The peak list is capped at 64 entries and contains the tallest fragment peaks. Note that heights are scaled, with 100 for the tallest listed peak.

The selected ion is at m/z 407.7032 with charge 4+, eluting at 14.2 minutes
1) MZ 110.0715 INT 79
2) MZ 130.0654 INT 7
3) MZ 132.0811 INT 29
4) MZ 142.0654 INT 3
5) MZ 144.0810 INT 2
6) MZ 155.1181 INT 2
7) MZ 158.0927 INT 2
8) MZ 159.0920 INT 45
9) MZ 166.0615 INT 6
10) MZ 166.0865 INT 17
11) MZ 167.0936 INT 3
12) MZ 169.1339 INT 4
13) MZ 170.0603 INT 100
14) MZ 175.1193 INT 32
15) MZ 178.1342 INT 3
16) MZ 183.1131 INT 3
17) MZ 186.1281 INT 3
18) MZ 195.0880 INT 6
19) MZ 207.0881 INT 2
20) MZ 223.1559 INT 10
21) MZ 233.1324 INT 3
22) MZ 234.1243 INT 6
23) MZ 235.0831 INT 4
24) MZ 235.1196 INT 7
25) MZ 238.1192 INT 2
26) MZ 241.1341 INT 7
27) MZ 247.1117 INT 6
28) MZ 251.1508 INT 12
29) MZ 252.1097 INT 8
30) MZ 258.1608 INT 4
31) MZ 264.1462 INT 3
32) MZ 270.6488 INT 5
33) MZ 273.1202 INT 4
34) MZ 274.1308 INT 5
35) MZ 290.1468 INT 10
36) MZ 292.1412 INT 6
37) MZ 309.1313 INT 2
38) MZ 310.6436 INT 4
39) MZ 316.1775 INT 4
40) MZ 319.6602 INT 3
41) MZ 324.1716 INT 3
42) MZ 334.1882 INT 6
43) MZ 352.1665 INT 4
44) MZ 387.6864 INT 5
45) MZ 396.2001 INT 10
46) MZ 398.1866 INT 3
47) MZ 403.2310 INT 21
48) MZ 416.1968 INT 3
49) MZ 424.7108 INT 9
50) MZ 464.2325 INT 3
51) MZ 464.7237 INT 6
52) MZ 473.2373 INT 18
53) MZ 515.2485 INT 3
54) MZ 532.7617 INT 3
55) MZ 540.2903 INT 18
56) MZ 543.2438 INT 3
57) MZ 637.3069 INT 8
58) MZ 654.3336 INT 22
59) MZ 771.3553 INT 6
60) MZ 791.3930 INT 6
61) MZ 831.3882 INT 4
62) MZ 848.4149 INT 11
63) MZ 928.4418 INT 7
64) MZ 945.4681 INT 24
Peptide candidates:
  WVM[Oxidation]LHPGHNHLDR (99%)
Modifications: oxidation on M3
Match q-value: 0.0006
Organism: Scylla paramamosain
Measured neutral mass: 1626.784 Da
Peptide ends: one end was not made by the enzyme
Order taken from the database: W1-H5
Annotated peaks:
110.0715	immonium H
159.0920	immonium W
175.1193	y1
945.4681	y8
654.3336	y5
403.2310	y3
473.2373	y8++
540.2903	y4
251.1508	int(LH)
848.4149	y7
396.2001	y6++
223.1559	int(LH-CO)
290.1468	y2
424.7108	y7++
252.1097	int(HN)
637.3069	y5-NH3
928.4418	y8-NH3
235.1196	int(HP)
195.0880	int(GH)
247.1117	int(VM[Oxidation])
464.7237	y8-NH3++
791.3930	y6
292.1412	int(HPG)
270.6488	y4++
387.6864	y6-NH3++
258.1608	a2
273.1202	y2-NH3
831.3882	y7-NH3
416.1968	y7-NH3++
543.2438	int(PGHNH)
532.7617	y9-H2O++
167.0936	int(GH-CO)
464.2325	y8-H2O++
398.1866	int(M[Oxidation]LH)
158.0927	y1-NH3
309.1313	int(GHN)

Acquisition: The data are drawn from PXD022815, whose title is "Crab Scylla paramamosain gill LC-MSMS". In terms of species, the sample is from Scylla paramamosain. Digestion enzyme: trypsin. Setup: Orbitrap Fusion Lumos, HCD.